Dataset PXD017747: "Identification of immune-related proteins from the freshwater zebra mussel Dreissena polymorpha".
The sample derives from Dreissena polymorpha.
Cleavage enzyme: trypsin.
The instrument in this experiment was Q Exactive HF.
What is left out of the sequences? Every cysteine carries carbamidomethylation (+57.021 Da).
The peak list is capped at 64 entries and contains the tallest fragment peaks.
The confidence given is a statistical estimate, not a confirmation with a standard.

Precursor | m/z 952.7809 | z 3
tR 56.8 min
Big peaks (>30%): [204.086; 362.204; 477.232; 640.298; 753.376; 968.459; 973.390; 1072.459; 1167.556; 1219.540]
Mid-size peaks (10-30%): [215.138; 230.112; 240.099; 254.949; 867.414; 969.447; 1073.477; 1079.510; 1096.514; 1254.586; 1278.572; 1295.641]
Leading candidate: ADDENKDGQVFLTQQAQTNIYDSQK
Match confidence: 99%
Elemental formula: C120H186N34O47
Calculated monoisotopic mass: 2855.3210 Da
Intensity explained: 80%
Cleavages seen: 12 of 24
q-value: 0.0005
Source protein: Uncharacterized protein (DPMN_074710, A0A9D3YKC3)
Position in protein: 176-200
Stretches of unproven order: A1-Q9, L12-Q14, S23-K25
Marked peaks: {"362.204": "y3", "477.232": "y4", "640.298": "y5", "753.376": "y6", "867.414": "y7", "968.459": "y8", "1096.514": "y9", "1167.556": "y10", "1295.641": "y11", "973.390": "b9", "1072.459": "b10", "1219.540": "b11", "230.112": "y4-18^2", "1079.510": "y9-17", "1278.572": "y11-17", "215.138": "int. LT"}